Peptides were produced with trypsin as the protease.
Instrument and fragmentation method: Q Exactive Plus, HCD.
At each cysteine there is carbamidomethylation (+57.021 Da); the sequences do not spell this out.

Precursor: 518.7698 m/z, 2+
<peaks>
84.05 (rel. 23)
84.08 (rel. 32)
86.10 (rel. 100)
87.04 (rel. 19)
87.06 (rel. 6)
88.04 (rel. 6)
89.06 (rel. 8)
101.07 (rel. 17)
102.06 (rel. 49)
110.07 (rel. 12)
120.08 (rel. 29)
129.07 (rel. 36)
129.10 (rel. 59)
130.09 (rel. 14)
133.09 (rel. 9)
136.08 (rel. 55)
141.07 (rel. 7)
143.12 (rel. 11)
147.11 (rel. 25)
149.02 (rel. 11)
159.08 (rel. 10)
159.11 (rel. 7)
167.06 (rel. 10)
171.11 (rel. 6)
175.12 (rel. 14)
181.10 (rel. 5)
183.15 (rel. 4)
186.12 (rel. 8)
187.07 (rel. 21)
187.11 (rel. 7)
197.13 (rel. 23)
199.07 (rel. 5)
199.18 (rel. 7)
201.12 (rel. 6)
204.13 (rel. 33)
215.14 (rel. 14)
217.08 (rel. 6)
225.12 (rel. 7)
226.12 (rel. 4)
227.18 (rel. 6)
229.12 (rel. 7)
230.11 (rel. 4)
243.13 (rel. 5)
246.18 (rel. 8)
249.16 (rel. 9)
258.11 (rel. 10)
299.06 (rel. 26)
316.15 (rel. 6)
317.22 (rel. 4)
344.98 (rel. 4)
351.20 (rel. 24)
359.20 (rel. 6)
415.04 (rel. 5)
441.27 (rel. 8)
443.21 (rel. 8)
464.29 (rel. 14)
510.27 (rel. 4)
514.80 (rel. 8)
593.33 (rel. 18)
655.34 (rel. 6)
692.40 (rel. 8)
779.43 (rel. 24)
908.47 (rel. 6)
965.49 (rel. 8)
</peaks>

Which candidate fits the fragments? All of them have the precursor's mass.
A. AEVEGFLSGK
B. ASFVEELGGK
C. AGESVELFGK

Option: C; peptide: AGESVELFGK.

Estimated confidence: confident, 99%
Fragment matches: 86.10 -> immonium L/I, 129.10 -> y(1)-H2O, 102.06 -> immonium E, 129.07 -> b(2), 204.13 -> y(2), 84.08 -> immonium K-NH3, 120.08 -> immonium F, 147.11 -> y(1), 779.43 -> y(7), 351.20 -> y(3), 84.05 -> immonium E-H2O, 593.33 -> y(5), 101.07 -> a(2), 130.09 -> y(1)-NH3, 464.29 -> y(4), 258.11 -> b(3), 692.40 -> y(6), 186.12 -> y(2)-H2O, 965.49 -> y(9), 187.11 -> y(2)-NH3, 316.15 -> int. ESV, 908.47 -> y(8), 230.11 -> a(3)